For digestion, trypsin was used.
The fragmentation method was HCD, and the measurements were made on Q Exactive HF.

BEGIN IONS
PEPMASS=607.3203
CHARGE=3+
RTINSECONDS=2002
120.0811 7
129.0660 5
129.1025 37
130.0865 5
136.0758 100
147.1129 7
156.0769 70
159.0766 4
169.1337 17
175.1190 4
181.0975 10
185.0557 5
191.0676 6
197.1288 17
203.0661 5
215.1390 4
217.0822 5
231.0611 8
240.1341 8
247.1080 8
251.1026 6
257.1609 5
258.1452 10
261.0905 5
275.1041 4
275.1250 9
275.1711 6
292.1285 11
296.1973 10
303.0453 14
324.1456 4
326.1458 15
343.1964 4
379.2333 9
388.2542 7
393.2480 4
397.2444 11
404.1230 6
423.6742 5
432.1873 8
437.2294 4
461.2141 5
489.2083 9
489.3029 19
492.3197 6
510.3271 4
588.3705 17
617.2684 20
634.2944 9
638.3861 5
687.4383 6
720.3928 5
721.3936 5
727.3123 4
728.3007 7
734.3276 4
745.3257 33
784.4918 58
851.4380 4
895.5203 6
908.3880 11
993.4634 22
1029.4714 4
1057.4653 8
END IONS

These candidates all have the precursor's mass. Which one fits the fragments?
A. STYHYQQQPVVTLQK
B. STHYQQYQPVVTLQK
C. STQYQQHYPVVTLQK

Choice B (STHYQQYQPVVTLQK). Totals of matched b and y ions: 9 for A, 12 for B and 7 for C.

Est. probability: 99%
Explained peaks: 136.0758 is immonium Y | 784.4918 is y7 | 129.1025 is y1-H2O | 745.3257 is b6 | 617.2684 is b5 | 489.3029 is y4 | 169.1337 is internal PV-CO | 197.1288 is internal PV | 588.3705 is y5 | 326.1458 is b3 | 292.1285 is internal YQ | 397.2444 is internal PVVT | 908.3880 is b7 | 296.1973 is internal PVV | 258.1452 is y2-NH3 | 489.2083 is b4 | 147.1129 is y1 | 388.2542 is y3 | 728.3007 is b6-NH3 | 275.1711 is y2 | 687.4383 is y6 | 895.5203 is y8-NH3 | 638.3861 is internal PVVTLQ | 130.0865 is y1-NH3 | 257.1609 is y2-H2O | 461.2141 is a4 | 510.3271 is internal PVVTL | 215.1390 is internal TL | 343.1964 is internal TLQ | 727.3123 is b6-H2O